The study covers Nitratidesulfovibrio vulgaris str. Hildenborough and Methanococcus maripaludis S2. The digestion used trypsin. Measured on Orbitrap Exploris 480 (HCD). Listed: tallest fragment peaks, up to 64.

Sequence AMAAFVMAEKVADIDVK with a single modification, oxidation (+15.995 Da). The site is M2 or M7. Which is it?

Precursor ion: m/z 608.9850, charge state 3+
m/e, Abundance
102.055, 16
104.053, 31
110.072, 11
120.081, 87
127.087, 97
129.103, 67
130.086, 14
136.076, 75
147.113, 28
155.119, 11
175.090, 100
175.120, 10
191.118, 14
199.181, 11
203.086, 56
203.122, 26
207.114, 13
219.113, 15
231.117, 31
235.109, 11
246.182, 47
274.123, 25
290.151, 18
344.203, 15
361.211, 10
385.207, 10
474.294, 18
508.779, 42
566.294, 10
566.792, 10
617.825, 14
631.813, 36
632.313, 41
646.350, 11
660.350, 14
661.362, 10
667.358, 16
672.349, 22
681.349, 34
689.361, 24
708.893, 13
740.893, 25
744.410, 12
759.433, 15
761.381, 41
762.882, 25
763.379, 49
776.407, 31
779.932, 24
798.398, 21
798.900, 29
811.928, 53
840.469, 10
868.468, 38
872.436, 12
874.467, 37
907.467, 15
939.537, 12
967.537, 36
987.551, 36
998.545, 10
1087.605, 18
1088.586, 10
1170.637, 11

The peptide is AMAAFVM(+15.99)AEKVADIDVK; the site is M7. It is M7, and not M2, that fits b2 at 203.086, y14(2+) at 776.407 and y15(2+) at 811.928.

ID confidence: confident, 99%
Peak annotations: 147.11: y1 | 246.18: y2 | 361.21: y3 | 474.29: y4 | 660.35: y6 | 759.43: y7 | 1087.61: y10 | 617.83: y11(2+) | 667.36: y12(2+) | 740.89: y13(2+) | 776.41: y14(2+) | 811.93: y15(2+) | 203.09: b2 | 274.12: b3 | 129.10: y1-H2O | 130.09: y1-NH3 | 998.55: y9-H2O | 1170.64: y11-CH4SO | 708.89: y13-CH4SO(2+) | 744.41: y14-CH4SO(2+) | 779.93: y15-CH4SO(2+) | 175.09: a2 | 290.15: int. AAF | 102.06: immonium E | 104.05: immonium M | 120.08: immonium F